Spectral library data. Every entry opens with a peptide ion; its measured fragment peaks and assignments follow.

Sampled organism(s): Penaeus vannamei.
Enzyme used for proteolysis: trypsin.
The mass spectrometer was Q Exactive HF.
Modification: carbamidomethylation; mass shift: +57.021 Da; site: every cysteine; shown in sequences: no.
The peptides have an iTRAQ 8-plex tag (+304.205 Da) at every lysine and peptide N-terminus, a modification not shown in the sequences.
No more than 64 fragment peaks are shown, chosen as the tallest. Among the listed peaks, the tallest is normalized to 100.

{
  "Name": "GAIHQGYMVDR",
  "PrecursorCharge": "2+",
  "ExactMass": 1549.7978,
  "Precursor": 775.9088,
  "m_z": [175.1187, 1246.5975, 201.1818, 433.2682, 1005.4543, 362.2305, 219.1921, 546.3542, 110.0714, 1408.7076, 145.0987, 405.2725, 740.3362, 1118.5345, 1332.6191, 868.3900, 163.1106, 203.1835, 516.2786, 518.3572, 683.4107, 1406.7113, 434.7512, 1407.6975, 305.2088, 767.3921, 145.1097, 323.2172, 811.4731, 143.0987, 221.1943, 1376.6920, 159.1035, 655.4175, 1189.5836, 502.2795, 161.1100, 766.9014, 1390.6851, 1072.4829, 147.1093, 141.0926, 451.3116, 112.0866, 1229.5774, 851.3771, 520.2541, 266.1236, 434.2652, 663.3323, 831.3501, 290.1446, 143.1101, 1234.6041, 581.8019, 205.1901, 507.2633, 319.1868, 223.1997, 138.0546, 149.1162, 253.0789, 158.0924, 1389.6831],
  "height": [100, 95, 59, 57, 39, 36, 35, 31, 26, 25, 24, 21, 19, 18, 18, 17, 17, 16, 16, 15, 15, 14, 12, 12, 11, 11, 11, 11, 11, 10, 10, 10, 10, 10, 10, 10, 10, 9, 9, 8, 8, 8, 8, 8, 8, 7, 7, 7, 7, 7, 7, 6, 6, 6, 6, 6, 6, 6, 6, 6, 6, 5, 5, 5],
  "assignment": ["y1", "", "", "b2", "y8", "b1", "", "b3", "imm. H", "", "", "a2", "y6", "y9", "", "y7", "", "", "b7++", "a3", "b4", "", "b6++", "", "", "p-NH3++", "", "", "b5", "", "", "b10", "", "a4", "y10", "", "", "p-H2O++", "", "", "", "", "", "imm. R-NH3", "", "y7-NH3", "y4", "int(HQ)", "", "", "", "y2", "", "", "b8++", "", "", "", "", "", "", "", "y1-NH3", ""]
}
Probability: 99%

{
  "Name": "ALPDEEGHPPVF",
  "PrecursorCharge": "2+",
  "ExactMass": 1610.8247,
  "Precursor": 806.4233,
  "m_z": [459.2601, 376.2471, 489.3322, 110.0715, 684.3828, 619.8623, 201.1821, 255.0859, 219.1927, 197.1284, 362.2064, 418.2932, 305.2080, 1016.5207, 145.0995, 253.0790, 175.1192, 294.1808, 1153.5808, 1125.5829, 203.1838, 577.2910, 143.0985, 141.0930, 136.0759, 147.1098, 665.2485, 169.1337, 461.3362, 701.4134, 740.9263, 159.0911, 637.2565, 563.2919, 221.1944, 451.3152, 706.4346, 163.1106, 959.4962, 433.7783, 259.0929, 195.1124, 323.2180, 160.0863, 200.1025, 512.8167, 404.2755, 159.1039, 149.1164, 1307.6824, 562.3519, 670.3881, 312.1934, 126.0552, 205.1906, 223.2013, 145.1100, 143.1100, 469.2976, 265.1537, 849.3823, 130.0654, 788.4087, 235.1201],
  "height": [100, 50, 39, 39, 32, 31, 28, 26, 22, 18, 18, 17, 16, 16, 15, 14, 13, 12, 12, 11, 10, 10, 10, 9, 9, 9, 9, 9, 8, 8, 8, 8, 8, 8, 8, 8, 7, 7, 7, 6, 6, 6, 6, 6, 6, 6, 5, 5, 5, 5, 5, 5, 5, 5, 5, 4, 4, 4, 4, 4, 4, 4, 4, 4],
  "assignment": ["y4", "b1", "b2", "imm. H", "", "", "", "", "", "", "y3", "", "", "b7", "", "", "", "int(PPV)", "b8", "a8", "", "b8++", "", "", "", "", "int(PDEEGH)", "", "a2", "b4", "", "", "", "", "", "", "", "", "b6", "", "", "", "", "", "", "", "", "", "", "", "", "", "", "", "", "", "", "", "", "y2", "", "", "", ""]
}
Probability: 99%